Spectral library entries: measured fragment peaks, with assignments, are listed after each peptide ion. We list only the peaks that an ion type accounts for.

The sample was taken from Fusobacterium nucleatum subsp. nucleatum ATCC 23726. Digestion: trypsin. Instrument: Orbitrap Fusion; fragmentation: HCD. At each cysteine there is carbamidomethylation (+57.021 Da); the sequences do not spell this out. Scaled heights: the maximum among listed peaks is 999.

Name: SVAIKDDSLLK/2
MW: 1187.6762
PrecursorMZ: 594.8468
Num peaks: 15
129.10 692 y1-H2O
130.09 351 y1-NH3
147.11 616 y1
159.11 999 a2
187.11 630 b2
258.15 625 b3
260.20 189 y2
460.31 144 y4
501.80 124 y9(2+)
575.34 121 y5
672.36 223 y6-H2O
690.37 306 y6
818.46 461 y7
931.55 139 y8
1002.59 251 y9
Confidence: almost certain